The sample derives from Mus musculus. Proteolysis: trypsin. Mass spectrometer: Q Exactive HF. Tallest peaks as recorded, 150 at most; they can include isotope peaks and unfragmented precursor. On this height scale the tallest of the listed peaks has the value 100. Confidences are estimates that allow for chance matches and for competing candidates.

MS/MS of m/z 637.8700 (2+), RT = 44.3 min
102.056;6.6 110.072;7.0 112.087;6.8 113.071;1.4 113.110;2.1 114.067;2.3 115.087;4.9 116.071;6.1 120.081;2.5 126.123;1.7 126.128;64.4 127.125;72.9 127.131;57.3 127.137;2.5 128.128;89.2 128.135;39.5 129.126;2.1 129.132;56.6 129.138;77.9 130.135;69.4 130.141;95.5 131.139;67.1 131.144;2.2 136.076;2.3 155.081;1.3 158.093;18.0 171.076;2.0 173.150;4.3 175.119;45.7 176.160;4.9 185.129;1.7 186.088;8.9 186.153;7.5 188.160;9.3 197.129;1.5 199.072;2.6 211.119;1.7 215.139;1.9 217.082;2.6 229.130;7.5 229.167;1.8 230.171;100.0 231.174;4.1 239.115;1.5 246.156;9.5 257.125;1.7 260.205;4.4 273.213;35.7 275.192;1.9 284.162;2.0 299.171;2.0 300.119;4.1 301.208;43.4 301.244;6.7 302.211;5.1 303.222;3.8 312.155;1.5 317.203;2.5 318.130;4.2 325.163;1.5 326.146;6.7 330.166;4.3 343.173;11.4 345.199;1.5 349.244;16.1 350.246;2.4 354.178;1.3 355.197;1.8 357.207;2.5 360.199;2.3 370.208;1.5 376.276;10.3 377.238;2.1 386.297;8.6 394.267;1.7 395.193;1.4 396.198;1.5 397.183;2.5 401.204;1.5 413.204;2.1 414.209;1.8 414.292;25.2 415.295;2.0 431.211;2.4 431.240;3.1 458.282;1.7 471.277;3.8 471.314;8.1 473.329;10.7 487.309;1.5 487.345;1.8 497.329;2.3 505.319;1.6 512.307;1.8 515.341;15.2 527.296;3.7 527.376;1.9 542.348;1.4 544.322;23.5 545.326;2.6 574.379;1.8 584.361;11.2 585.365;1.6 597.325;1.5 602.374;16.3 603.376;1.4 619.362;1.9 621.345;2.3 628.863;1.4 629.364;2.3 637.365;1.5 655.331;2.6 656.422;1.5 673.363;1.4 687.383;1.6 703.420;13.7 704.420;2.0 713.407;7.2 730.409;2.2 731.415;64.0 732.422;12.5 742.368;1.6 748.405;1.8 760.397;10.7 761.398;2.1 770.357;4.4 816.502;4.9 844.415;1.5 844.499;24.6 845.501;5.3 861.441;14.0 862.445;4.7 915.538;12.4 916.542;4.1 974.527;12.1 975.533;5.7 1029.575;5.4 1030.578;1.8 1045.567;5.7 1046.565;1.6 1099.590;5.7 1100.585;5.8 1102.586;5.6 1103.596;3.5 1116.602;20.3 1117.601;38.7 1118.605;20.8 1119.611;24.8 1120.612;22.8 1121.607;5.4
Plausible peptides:
  (tmt)-ALTSELANAR (99%)
Mods: a TMT 6/10/11-plex tag on the N-terminus
Chemical formula: C51[13C]4H96N15[15N]O18
Explained intensity: 79%
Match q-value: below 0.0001
Neutral mass: 1273.725 Da
Assignments: E immonium (102.06), R-NH3 immonium (112.09), tag reporter (126.12), tag reporter (126.13), tag reporter (127.13), tag reporter (127.13), tag reporter (127.14), tag reporter (128.13), tag reporter (128.14), tag reporter (129.13), tag reporter (129.13), tag reporter (129.14), tag reporter (130.14), tag reporter (130.14), tag reporter (131.14), tag reporter (131.14), y1-NH3 (158.09), y1 (175.12), int(LA) (185.13), int(AN) (186.09), int(LT-H2O) (197.13), int(SE-H2O) (199.07), int(LT) (215.14), int(SE) (217.08), y2-NH3 (229.13), cleaved tag (230.17), cleaved tag iso1 (231.17), y2 (246.16), int(ANA) (257.13), a1 (273.21), int(LAN) (299.17), int(TSE-H2O) (300.12), b1 (301.21), b1 iso1 (302.21), int(SEL-H2O) (312.16), int(TSE) (318.13), int(SEL) (330.17), y3-NH3 (343.17), y3 (360.20), int(LANA) (370.21), a2 (386.30), int(SELA) (401.20), b2 (414.29), b2 iso1 (415.30), y4 (431.24), a3 (487.35), b3-H2O (497.33), b3 (515.34), y5-NH3 (527.30), y5 (544.32), y5 iso1 (545.33), a4 (574.38), b4-H2O (584.36), b4-H2O iso1 (585.37), b4 (602.37), b4 iso1 (603.38), p-H2O++ (628.86), y6 (673.36), a5 (703.42), a5 iso1 (704.42), b5-H2O (713.41), b5 (731.42), b5 iso1 (732.42), y7 (760.40), y7 iso1 (761.40), a6 (816.50), y8-NH3 (844.42), b6 (844.50), b6 iso1 (845.50), y8 (861.44), y8 iso1 (862.45), b7 (915.54), b7 iso1 (916.54), y9 (974.53), y9 iso1 (975.53), b8 (1029.58), b8 iso1 (1030.58)